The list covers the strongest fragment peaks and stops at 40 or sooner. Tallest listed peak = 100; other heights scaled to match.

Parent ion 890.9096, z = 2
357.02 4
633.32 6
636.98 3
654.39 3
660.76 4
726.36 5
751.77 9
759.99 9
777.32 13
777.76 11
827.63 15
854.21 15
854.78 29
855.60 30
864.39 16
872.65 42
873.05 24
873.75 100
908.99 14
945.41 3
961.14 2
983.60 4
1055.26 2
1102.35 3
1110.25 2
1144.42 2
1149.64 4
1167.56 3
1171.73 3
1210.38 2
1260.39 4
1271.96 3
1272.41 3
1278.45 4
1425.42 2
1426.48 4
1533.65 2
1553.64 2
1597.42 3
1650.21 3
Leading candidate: NLQGSNGGYAWEDEIK, 0.90
Molecular formula: C77H113N21O28
Matched intensity: 9%
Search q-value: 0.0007
Species: Saccharomyces cerevisiae
Measured neutral mass: 1779.805 Da
Residues the ladder does not order: N1-L2, Q3-N6, G7-W11, E12-K16
Explained peaks:
633.32,y5
654.39,b7-NH3
777.32,y14 2+
945.41,b10-NH3
1149.64,y10-H2O
1167.56,y10
1260.39,b12-NH3
1553.64,y14

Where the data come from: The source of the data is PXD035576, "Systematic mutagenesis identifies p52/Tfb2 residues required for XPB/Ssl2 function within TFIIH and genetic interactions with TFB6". Origin (species): Saccharomyces cerevisiae. Sample conditions: material: Rad3-protein A immunoprecipitate (TFIIH) from whole-cell extract; medium: CSM minus leucine; extract: IgG pull-down, TEV elution, trypsin digest. The sample was digested using trypsin. Instrument: Orbitrap Eclipse. Fragment m/z values are accurate only to about 0.5.